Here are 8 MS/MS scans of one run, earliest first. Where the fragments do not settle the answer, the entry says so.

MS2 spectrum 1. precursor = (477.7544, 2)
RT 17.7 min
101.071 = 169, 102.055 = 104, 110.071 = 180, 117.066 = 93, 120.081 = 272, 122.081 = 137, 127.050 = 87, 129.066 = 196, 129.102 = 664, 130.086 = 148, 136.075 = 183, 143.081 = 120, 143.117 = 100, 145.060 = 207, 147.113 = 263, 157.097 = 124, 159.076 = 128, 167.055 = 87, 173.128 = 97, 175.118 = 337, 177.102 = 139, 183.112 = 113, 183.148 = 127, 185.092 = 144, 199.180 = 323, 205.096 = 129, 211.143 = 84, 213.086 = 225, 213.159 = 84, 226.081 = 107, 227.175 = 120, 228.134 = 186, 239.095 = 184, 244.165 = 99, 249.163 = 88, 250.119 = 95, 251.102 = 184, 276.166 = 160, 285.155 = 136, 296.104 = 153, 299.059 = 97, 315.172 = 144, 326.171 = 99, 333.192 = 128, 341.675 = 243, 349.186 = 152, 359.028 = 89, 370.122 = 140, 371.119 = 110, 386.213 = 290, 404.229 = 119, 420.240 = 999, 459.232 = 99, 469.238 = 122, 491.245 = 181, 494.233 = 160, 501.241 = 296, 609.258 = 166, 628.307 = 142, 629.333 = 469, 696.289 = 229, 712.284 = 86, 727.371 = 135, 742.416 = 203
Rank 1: DPLKDGGPR
Probability correct: 90%
Other possibilities: nothing close
Molecular formula: C40H67N13O14 | Error: +1.3 ppm | Backbone bonds with an ion: 6 of 8
Interpreted peaks: 420.240 y8^2; 629.333 y6; 175.118 y1; 501.241 y5; 386.213 y4; 213.086 b2; 742.416 y7; 185.092 a2; 315.172 y6^2; 469.238 prec-NH3^2; 326.171 b3

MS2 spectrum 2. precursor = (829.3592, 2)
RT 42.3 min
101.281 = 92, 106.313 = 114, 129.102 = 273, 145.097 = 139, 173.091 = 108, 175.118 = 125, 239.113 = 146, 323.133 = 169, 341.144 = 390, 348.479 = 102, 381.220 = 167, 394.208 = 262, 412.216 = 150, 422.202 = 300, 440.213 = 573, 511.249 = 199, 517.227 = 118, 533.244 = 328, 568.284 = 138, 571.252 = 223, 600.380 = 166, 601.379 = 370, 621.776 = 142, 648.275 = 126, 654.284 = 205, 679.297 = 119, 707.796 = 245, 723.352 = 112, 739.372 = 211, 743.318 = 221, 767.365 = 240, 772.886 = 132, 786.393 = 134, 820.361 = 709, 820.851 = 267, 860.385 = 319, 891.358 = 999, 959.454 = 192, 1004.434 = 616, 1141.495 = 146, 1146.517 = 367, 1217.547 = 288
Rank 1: no confident match

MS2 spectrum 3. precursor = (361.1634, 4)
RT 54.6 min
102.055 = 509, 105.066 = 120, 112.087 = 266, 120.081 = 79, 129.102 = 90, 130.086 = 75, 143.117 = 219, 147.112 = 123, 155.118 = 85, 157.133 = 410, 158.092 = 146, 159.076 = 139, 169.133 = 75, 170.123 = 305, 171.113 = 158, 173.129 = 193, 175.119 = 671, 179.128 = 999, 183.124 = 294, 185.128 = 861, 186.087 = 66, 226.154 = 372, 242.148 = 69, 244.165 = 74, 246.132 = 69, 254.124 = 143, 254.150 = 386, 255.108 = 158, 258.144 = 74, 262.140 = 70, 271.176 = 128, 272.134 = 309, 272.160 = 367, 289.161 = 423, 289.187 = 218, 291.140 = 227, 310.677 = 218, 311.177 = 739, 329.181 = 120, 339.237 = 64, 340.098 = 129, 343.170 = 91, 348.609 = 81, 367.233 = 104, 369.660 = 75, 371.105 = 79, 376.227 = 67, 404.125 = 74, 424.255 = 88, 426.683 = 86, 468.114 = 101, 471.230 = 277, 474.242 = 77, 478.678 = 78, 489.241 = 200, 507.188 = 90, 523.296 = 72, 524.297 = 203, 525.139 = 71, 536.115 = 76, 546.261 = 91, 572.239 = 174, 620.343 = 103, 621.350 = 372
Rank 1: no reliable match

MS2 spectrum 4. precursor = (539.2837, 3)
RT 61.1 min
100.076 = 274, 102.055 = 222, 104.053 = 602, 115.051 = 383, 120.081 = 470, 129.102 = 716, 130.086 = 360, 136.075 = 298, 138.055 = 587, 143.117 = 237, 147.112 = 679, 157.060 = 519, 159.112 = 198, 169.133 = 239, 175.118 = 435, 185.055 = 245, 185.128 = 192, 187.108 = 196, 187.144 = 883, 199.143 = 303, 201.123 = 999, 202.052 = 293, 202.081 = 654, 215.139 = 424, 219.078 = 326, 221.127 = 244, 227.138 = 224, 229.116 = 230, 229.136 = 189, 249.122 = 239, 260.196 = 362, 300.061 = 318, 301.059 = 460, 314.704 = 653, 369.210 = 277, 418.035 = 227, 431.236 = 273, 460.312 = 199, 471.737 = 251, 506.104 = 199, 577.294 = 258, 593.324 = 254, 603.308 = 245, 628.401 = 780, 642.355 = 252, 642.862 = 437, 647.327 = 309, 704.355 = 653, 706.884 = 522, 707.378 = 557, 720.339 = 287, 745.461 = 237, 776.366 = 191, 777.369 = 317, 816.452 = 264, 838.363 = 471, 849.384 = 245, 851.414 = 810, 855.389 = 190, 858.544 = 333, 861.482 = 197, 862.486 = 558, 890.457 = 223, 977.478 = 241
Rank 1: not identified

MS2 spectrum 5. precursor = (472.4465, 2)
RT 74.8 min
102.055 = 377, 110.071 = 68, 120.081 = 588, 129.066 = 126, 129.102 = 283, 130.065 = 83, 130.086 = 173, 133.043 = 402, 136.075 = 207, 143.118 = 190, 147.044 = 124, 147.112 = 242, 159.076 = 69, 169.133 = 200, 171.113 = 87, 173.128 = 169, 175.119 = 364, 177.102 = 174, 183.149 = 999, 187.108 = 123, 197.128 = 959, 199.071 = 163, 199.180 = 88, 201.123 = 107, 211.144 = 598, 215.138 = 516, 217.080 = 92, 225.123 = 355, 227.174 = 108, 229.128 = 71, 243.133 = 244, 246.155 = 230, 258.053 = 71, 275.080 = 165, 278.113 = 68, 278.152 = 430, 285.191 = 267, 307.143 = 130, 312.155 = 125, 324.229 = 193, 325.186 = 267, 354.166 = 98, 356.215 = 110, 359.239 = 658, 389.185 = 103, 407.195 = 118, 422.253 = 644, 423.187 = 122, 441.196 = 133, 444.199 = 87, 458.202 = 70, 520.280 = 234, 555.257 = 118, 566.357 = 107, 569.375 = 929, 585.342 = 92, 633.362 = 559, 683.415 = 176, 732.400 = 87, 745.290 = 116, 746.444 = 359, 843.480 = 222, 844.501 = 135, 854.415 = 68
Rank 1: no reliable match

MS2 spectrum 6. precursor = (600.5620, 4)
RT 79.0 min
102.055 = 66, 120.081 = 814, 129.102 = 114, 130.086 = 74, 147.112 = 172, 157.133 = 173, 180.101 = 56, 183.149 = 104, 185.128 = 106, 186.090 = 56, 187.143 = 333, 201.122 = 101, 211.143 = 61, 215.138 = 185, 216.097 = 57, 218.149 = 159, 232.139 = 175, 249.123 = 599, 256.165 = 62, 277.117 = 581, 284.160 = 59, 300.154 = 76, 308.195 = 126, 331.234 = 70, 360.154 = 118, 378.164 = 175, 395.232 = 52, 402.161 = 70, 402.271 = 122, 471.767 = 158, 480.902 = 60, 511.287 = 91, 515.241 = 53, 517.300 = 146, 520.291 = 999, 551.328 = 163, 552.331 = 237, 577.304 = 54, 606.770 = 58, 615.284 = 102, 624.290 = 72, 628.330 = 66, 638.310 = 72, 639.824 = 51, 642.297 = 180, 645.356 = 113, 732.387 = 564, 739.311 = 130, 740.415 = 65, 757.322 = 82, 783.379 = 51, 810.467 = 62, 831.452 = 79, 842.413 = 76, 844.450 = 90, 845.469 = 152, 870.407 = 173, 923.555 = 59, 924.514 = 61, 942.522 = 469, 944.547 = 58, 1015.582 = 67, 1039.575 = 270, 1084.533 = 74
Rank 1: unidentified

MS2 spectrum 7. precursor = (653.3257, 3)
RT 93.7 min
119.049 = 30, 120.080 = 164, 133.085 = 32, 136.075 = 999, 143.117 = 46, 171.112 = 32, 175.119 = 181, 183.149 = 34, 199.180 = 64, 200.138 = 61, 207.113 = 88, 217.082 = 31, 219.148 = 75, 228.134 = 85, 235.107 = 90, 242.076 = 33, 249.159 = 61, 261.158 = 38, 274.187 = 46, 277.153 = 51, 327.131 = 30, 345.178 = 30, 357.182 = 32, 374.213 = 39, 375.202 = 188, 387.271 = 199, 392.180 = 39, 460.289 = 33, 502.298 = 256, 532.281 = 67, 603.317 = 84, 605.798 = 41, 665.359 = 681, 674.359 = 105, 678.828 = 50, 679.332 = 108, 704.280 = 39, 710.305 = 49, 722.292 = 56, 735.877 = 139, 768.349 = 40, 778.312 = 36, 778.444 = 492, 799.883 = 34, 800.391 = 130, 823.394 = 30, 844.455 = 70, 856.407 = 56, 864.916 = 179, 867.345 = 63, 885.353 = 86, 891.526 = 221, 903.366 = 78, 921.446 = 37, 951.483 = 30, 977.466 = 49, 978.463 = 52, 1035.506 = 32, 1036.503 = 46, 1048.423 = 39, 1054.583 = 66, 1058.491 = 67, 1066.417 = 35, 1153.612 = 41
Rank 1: unknown

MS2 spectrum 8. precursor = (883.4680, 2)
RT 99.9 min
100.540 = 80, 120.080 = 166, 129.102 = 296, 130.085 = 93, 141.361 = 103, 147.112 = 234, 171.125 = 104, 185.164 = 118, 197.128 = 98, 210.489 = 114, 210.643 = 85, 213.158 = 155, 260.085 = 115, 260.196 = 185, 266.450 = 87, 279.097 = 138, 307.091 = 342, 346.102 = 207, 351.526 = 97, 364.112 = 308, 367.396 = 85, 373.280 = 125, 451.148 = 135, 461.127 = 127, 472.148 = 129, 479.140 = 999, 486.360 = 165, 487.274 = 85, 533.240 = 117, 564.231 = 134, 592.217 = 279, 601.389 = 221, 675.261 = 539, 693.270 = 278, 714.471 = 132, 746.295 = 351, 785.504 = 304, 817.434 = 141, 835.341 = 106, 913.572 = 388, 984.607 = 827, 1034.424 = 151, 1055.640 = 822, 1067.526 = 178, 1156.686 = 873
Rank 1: not identified

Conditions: Organism(s): Marchantia polymorpha. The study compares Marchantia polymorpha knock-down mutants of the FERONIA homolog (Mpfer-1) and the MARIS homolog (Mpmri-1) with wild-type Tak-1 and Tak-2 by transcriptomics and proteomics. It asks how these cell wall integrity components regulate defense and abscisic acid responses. Sample details: run type: fraction series; material: thallus with rhizoids; pooled conditions: Tak-1, Tak-2, Mpfer-1, Mpmri-1; extract: strong cation exchange fractionation; fraction: SCX fraction 6. Proteolytic enzyme: trypsin. Precursors were fragmented using HCD; instrument: Q Exactive Plus.